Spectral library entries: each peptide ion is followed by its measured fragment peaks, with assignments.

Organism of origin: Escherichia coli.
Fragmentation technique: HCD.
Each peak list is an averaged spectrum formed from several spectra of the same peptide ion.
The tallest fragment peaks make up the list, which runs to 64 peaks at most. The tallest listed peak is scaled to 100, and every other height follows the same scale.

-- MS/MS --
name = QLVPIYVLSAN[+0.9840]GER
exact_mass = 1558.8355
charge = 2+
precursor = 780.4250
M/Z, I(rel), annotation
101.07, 8, a1
110.07, 54, 
120.08, 27, 
129.10, 23, 
130.09, 17, 
136.08, 26, Y immonium
143.12, 9, 
147.11, 24, 
155.08, 9, 
158.09, 8, y1-NH3
167.09, 7, 
169.13, 17, int. VP-CO
171.11, 7, 
173.13, 17, int. LS-CO
175.12, 47, y1
183.15, 48, int. PI-CO
187.14, 14, 
196.14, 22, 
197.13, 42, int. VP
199.18, 18, 
201.12, 11, int. LS
211.14, 30, int. PI
212.10, 10, 
214.16, 96, a2
215.14, 11, 
216.10, 7, 
224.14, 33, b2-H2O
225.12, 13, b2-NH3
227.18, 9, 
239.11, 11, 
242.15, 68, b2
260.20, 10, 
263.14, 8, int. YV
272.17, 11, 
278.19, 7, 
295.18, 10, 
323.21, 14, b3-H2O
324.19, 12, b3-NH3
341.22, 32, b3
361.18, 100, y3
374.21, 35, int. PIY
417.21, 10, 
430.21, 11, 
430.71, 13, 
445.28, 8, 
452.72, 18, 
458.20, 9, y4-H2O
459.19, 10, y4-NH3
476.21, 31, y4
488.71, 22, 
547.25, 7, y5
590.29, 10, 
599.30, 10, 
634.28, 17, y6
705.37, 17, 
726.89, 11, 
735.39, 28, 
747.36, 24, y7
846.44, 18, y8
853.36, 8, 
1009.49, 35, y9
1122.59, 10, y10
1219.64, 97, y11
1318.71, 8, y12
Est. probability: 99%

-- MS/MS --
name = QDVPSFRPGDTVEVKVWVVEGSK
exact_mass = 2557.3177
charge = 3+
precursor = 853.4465
M/Z, I(rel), annotation
183.15, 10, 
185.16, 19, 
187.11, 10, 
201.12, 12, int. TV
213.16, 16, 
216.10, 10, a2
226.08, 21, b2-H2O
227.07, 11, b2-NH3
234.14, 17, y2
244.09, 66, b2
291.17, 18, y3
325.15, 16, b3-H2O
327.24, 10, int. VKV
343.16, 45, b3
347.23, 13, 
420.21, 15, y4
462.25, 12, 
464.23, 12, 
507.21, 22, 
519.28, 19, y5
527.28, 30, 
554.37, 13, 
577.28, 12, 
592.29, 11, 
593.27, 12, 
618.35, 16, y6
626.36, 34, 
664.31, 22, 
739.40, 14, y20+++
740.33, 10, 
754.45, 56, 
772.42, 18, y21+++
777.39, 26, 
789.39, 17, 
804.43, 41, y7
825.53, 62, 
835.41, 19, 
836.40, 10, 
843.92, 14, 
847.45, 32, prec-H2O+++
847.78, 66, prec-NH3+++
869.44, 9, b16-NH3++
903.49, 38, y8
937.60, 11, 
947.49, 13, 
1004.51, 14, 
1031.58, 18, y9
1061.53, 29, b19-NH3++
1086.53, 17, 
1088.01, 11, 
1099.56, 14, 
1100.08, 12, y20-NH3++
1100.55, 11, 
1108.60, 100, y20++
1110.07, 10, 
1150.54, 12, 
1158.13, 14, y21++
1215.64, 9, y22++
1221.57, 22, 
1278.60, 52, 
1280.58, 13, 
1377.66, 16, 
1411.64, 11, b13-NH3
1428.65, 10, b13
Est. probability: 99%

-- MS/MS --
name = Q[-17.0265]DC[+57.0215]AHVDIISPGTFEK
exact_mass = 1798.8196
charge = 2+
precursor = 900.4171
M/Z, I(rel), annotation
124.49, 20, 
124.50, 32, 
124.51, 29, 
124.52, 27, 
124.53, 31, 
124.54, 23, 
129.10, 26, y1-H2O
130.09, 19, y1-NH3
136.08, 11, 
147.11, 31, y1
155.08, 6, int. PG
157.10, 10, 
175.12, 16, 
181.11, 4, int. AH-CO
209.10, 4, int. AH
209.14, 8, int. HV-CO
215.14, 13, 
228.13, 13, 
237.13, 7, int. HV
238.12, 12, int. PGT-H2O
240.13, 7, 
243.13, 9, 
249.12, 7, int. TF
256.13, 13, int. PGT
258.14, 23, y2-H2O
276.15, 19, y2
277.12, 5, int. FE
301.78, 35, 
325.15, 5, 
343.16, 4, int. SPGT
352.16, 7, int. HVD
367.12, 8, 
375.20, 6, 
387.10, 15, b3
403.20, 4, int. PGTF
423.22, 24, y3
524.27, 10, y4
532.24, 13, int. PGTFE
550.25, 3, 
567.20, 57, a5
581.29, 8, y5
595.19, 100, b5
660.34, 10, y6-H2O
666.27, 14, a6
678.35, 81, y6
694.26, 40, b6
747.37, 7, y7-H2O
765.38, 49, y7
809.29, 70, b7
878.46, 18, y8
894.37, 12, a8
922.37, 46, b8
991.54, 13, y9
1035.46, 33, b9
1104.48, 23, b10-H2O
1106.57, 40, y10
1122.49, 20, b10
1205.64, 21, y11
1343.70, 4, 
1359.60, 6, b13-H2O
Est. probability: 99%